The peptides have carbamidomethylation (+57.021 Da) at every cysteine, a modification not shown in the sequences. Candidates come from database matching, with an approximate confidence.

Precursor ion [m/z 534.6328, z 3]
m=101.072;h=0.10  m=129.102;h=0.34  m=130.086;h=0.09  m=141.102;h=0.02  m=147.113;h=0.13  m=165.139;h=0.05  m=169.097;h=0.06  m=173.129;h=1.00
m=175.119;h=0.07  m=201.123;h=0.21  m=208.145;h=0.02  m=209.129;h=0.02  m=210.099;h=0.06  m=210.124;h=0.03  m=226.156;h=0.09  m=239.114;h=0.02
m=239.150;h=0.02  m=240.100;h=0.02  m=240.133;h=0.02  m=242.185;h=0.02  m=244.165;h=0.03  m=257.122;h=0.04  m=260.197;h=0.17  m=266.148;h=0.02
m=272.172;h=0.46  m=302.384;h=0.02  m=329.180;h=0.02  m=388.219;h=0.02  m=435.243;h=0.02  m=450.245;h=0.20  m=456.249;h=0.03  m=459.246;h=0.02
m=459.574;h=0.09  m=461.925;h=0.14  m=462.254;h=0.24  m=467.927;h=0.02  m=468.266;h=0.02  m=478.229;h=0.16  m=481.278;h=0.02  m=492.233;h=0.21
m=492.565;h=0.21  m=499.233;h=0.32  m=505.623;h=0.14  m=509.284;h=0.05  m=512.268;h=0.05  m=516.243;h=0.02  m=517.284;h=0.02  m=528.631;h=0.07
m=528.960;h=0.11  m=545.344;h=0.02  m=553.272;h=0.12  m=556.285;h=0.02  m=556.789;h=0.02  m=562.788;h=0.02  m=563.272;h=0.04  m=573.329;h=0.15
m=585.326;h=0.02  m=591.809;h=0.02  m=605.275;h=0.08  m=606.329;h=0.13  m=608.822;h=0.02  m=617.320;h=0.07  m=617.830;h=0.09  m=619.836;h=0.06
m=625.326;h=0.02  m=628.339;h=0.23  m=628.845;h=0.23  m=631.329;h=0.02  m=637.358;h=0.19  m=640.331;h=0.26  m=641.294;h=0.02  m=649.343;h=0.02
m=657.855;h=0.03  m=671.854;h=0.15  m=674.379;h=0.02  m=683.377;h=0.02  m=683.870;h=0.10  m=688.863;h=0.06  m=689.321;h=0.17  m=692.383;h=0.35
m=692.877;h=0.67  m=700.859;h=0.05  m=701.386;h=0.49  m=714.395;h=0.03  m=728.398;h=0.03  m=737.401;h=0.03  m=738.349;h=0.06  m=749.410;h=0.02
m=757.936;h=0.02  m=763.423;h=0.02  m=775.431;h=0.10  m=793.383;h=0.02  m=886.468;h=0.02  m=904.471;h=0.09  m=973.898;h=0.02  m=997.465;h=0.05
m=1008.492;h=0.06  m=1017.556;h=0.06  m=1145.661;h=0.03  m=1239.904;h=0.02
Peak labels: y1 = 147.113 | y2 = 260.197 | y4 = 545.344 | y5 = 674.379 | y6 = 775.431 | y6 2+ = 388.219 | y7 = 904.471 | y8 = 1017.556 | y8 2+ = 509.284 | y9 = 1145.661 | y9 2+ = 573.329 | y10 2+ = 637.358 | y11 2+ = 701.386 | y11 3+ = 467.927 | y12 2+ = 757.936 | y12 3+ = 505.623 | b2 = 201.123 | b3 = 329.180 | b5 = 585.326 | b11 2+ = 671.854 | b12 2+ = 728.398 | y1-H2O = 129.102 | y1-NH3 = 130.086 | y2-H2O = 242.185 | y7-H2O = 886.468 | y10-NH3 2+ = 628.845 | y11-H2O 2+ = 692.383 | y11-NH3 2+ = 692.877 | y12-NH3 2+ = 749.410 | b8-NH3 2+ = 456.249 | a2 = 173.129 | parent-H2O 3+ = 528.631 | parent-NH3 3+ = 528.960 | internal QQ = 257.122 | internal ETER = 516.243 | immonium Q = 101.072 | y11 3+ isotope = 468.266
Top hit: SLQQKLETERELK, 99%
Modified residues: none
Chemical formula: C68H120N20O24
Monoisotopic mass: 1600.8784 Da
Mass error: -1.2 ppm
Share of listed intensity explained: 53%
Species: Homo sapiens
Measured neutral mass: 1600.877 Da
Residues whose order the peaks leave open: R10-E11

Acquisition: Taxonomy: Homo sapiens. Experimental condition: material: cultured breast cancer cells. Digestion of the proteins employed trypsin. Acquired with HCD fragmentation.